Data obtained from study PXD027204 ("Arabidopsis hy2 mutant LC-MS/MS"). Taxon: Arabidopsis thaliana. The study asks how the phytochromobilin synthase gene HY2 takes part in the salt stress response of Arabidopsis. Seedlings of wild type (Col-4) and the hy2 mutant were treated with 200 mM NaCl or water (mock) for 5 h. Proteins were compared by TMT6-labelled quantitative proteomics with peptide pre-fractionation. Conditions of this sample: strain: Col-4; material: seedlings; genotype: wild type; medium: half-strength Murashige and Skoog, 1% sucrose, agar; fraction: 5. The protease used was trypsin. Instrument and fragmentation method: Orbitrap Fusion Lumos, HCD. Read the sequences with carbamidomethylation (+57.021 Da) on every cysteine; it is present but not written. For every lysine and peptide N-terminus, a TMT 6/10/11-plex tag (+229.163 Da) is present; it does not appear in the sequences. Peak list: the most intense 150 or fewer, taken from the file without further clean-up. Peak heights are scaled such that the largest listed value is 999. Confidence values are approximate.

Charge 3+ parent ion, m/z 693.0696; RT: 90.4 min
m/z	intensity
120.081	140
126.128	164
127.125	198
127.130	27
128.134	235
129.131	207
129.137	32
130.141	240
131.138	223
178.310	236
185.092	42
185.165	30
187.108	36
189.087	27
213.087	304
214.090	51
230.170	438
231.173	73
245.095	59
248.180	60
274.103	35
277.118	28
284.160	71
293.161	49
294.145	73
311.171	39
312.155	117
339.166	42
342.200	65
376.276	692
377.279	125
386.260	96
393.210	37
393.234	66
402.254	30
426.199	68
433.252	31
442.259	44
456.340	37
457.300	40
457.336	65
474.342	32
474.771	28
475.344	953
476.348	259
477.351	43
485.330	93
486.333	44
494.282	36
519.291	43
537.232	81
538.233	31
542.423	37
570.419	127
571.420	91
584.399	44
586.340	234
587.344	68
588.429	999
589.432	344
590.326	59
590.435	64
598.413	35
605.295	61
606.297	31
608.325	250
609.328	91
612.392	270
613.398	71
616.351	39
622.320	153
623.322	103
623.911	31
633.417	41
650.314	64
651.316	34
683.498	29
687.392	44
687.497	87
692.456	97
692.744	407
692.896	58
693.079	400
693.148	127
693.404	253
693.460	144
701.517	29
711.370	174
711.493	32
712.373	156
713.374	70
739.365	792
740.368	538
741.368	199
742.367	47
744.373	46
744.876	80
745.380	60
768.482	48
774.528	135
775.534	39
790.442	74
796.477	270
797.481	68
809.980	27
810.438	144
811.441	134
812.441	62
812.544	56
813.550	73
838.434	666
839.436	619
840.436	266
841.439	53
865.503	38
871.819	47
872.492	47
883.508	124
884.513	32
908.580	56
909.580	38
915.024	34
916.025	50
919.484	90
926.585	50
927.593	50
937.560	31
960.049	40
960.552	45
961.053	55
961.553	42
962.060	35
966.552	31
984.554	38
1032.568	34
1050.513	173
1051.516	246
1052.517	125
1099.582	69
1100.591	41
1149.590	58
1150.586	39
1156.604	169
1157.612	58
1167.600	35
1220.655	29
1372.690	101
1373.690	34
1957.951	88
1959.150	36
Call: VQEPLSTDGFSVIVK
Assignment confidence: 0.99
Mods: only the fixed ones | Formula: C89[13C]8H159N19[15N]2O28 | Theoretical neutral mass: 2076.1873 Da | Error: -0.1 ppm | Bond coverage: 12 of 14 | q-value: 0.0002 | Neutral mass: 2076.187 Da | Order not shown by the fragments: V1-Q2, P4-L5
Peak assignments: 588.429: y3+, 475.344: y2+, 376.276: y1+, 230.170: tag ion, 589.432: y3+ iso1, 796.477: b5+, 476.348: y2+ iso1, 130.141: tag reporter, 128.134: tag reporter, 586.340: b3+, 131.138: tag reporter, 129.131: tag reporter, 127.125: tag reporter, 1156.604: b9+, 126.128: tag reporter, 120.081: immonium F, 774.528: y5+, 570.419: y3-H2O+, 377.279: y1+ iso1, 883.508: b6+, 1372.690: b11-H2O+, 571.420: y3-H2O+ iso1, 687.497: y4+, 231.173: tag ion iso1, 1099.582: b8+, 797.481: b5+ iso1, 587.344: b3+ iso1, 457.336: y2-H2O+, 590.435: y3+ iso2, 1157.612: b9+ iso1, 768.482: a5+, 687.392: precursor-NH3+++, 477.351: y2+ iso2, 1100.591: b8+ iso1, 457.300: b2+, 775.534: y5+ iso1, 865.503: b6-H2O+, 984.554: b7+, 274.103: int. TDG, 1373.690: b11-H2O+ iso1, 884.513: b6+ iso1, 129.137: tag reporter, 966.552: b7-H2O+, 127.130: tag reporter